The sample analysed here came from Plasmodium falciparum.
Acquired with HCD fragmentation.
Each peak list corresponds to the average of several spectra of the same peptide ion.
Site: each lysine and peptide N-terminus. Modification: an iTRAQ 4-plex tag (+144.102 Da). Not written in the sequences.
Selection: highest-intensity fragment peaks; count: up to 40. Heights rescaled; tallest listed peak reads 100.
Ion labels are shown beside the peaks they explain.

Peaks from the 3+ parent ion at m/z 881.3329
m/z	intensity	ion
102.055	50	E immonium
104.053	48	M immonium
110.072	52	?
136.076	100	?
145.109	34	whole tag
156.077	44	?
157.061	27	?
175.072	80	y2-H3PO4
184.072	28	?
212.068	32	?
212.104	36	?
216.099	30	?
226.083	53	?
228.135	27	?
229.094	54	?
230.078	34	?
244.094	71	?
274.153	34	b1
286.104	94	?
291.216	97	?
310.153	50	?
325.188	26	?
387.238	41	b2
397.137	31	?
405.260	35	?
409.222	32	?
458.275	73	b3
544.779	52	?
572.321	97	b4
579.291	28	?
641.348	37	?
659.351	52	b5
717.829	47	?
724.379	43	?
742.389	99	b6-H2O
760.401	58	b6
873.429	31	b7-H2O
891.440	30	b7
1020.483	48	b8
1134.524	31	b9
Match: ELANSTMENFNENDDENEES[Phospho]S
Probability correct: 0.65
Alternatives: ELANSTMENFNENDDENEESS[Phospho] (prob. 0.35)